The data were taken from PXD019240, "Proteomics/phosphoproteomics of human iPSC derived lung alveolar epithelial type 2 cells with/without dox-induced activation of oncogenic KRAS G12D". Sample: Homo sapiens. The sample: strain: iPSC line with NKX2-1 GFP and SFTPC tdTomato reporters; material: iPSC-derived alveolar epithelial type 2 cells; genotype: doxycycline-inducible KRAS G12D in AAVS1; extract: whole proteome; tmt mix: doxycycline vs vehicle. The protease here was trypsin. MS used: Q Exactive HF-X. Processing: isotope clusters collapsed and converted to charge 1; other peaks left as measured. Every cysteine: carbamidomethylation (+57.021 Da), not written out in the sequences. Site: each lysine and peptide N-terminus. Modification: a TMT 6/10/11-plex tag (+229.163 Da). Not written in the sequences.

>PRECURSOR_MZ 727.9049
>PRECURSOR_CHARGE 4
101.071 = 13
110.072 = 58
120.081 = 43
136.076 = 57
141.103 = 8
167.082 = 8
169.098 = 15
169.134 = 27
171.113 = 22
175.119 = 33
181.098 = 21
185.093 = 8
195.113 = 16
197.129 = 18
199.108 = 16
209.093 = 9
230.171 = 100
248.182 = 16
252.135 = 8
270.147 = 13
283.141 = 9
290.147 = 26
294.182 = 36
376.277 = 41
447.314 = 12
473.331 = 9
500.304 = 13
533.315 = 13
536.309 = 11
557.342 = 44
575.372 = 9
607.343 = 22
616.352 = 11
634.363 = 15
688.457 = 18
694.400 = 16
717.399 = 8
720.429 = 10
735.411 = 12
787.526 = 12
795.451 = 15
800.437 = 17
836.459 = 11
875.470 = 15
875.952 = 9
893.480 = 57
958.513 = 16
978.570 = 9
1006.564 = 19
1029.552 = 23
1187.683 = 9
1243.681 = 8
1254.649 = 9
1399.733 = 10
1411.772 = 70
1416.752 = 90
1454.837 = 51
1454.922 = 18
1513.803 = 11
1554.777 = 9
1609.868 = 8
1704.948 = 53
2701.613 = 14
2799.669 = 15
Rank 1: TTTTTTGLPTPPVPATLAYTHPALTR (99%)
Modified residues: only the fixed ones
Mass error: -0.1 ppm
Share of listed intensity explained: 51%
Protein match: Neurobeachin-like protein 2 (NBEAL2, Q6ZNJ1)
Location: 731-756
Organism: Homo sapiens
Peak identities:
mz,ion
175.119,y1
557.342,y5
694.400,y6
795.451,y7
958.513,y8
1029.552,y9
1243.681,y11
1411.772,y13
1704.948,y16
533.315,b3
634.363,b4
735.411,b5
836.459,b6
893.480,b7
1006.564,b8
616.352,b4-H2O
717.399,b5-H2O
875.470,b7-H2O
978.570,a8
252.135,internal-PAT-H2O
270.147,internal-PAT
294.182,internal-PPV
110.072,immonium H
136.076,immonium Y
230.171,tag ion